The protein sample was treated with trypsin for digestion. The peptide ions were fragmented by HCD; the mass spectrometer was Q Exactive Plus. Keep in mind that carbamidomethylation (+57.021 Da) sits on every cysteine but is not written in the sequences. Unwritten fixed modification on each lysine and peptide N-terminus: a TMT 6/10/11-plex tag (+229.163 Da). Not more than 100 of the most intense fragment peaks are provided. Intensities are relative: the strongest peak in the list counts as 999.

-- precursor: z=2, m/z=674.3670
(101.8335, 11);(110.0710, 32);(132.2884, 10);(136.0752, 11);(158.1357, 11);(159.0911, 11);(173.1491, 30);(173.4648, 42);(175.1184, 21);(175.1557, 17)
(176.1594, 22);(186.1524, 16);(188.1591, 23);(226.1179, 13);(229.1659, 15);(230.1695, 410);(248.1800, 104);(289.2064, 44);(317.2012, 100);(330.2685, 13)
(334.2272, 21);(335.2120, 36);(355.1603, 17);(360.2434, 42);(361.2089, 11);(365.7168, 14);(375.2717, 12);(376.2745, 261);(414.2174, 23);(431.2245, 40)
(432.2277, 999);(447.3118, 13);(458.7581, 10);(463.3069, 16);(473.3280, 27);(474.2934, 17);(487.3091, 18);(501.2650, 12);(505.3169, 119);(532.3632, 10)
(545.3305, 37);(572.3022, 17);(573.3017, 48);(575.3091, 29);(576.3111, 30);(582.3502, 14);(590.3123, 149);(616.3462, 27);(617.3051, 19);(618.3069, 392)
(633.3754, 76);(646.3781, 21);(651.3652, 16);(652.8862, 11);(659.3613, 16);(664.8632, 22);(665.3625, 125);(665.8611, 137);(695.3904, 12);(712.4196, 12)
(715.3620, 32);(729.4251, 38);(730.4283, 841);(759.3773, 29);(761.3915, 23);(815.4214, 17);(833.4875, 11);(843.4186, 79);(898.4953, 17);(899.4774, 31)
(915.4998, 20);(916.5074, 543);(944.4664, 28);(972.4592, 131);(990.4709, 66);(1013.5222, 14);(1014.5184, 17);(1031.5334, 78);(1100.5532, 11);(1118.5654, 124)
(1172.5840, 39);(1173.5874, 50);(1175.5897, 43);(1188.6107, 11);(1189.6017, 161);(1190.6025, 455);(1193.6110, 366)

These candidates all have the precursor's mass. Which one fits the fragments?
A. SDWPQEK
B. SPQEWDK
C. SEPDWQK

Answer A: SDWPQEK. Totals of matched b and y ions: 14 for A, 4 for B and 4 for C.

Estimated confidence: firm, 99%
Annotation:
376.2745 y1
505.3169 y2
633.3754 y3
730.4283 y4
365.7168 y4^2
916.5074 y5
458.7581 y5^2
1031.5334 y6
317.2012 b1
432.2277 b2
618.3069 b3
715.3620 b4
843.4186 b5
972.4592 b6
487.3091 y2-H2O
616.3462 y3-NH3
712.4196 y4-H2O
898.4953 y5-H2O
899.4774 y5-NH3
1013.5222 y6-H2O
414.2174 b2-H2O
289.2064 a1
590.3123 a3
815.4214 a5
944.4664 a6
665.3625 precursor-H2O^2
226.1179 PQ internal
355.1603 PQE internal
159.0911 imm W
230.1695 tag ion
665.8611 precursor-H2O^2 13C
1014.5184 y6-H2O 13C